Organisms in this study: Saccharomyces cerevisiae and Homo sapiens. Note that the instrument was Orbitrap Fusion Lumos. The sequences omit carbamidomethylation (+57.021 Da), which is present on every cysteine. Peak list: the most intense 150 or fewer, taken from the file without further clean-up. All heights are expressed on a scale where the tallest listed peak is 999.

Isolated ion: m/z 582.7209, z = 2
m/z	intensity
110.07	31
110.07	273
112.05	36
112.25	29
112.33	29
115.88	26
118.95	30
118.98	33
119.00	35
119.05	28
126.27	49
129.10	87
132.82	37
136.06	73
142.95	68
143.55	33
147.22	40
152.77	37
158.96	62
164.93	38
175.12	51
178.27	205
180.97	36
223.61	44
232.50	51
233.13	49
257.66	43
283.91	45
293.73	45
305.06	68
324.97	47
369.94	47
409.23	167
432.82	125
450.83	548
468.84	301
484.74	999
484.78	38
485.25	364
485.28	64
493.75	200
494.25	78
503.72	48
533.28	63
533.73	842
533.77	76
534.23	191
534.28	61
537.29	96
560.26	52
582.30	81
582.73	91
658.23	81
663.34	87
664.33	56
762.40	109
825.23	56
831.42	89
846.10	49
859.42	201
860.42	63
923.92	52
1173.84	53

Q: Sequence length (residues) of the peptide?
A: It has 10 residues.

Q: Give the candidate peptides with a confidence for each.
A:
* HS(+79.97)VGS(+79.97)GAPHR (99%)

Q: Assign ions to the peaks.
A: 533.73: precursor-H3PO4^2, 110.07: imm(H), 534.23: precursor-H3PO4^2 isotope, 409.23: y3, 762.40: y8-H3PO4, 537.29: y5, 582.73: precursor^2, 663.34: y7-H3PO4, 658.23: b7-H3PO4, 305.06: b2, 664.33: y7-H3PO4 isotope, 175.12: y1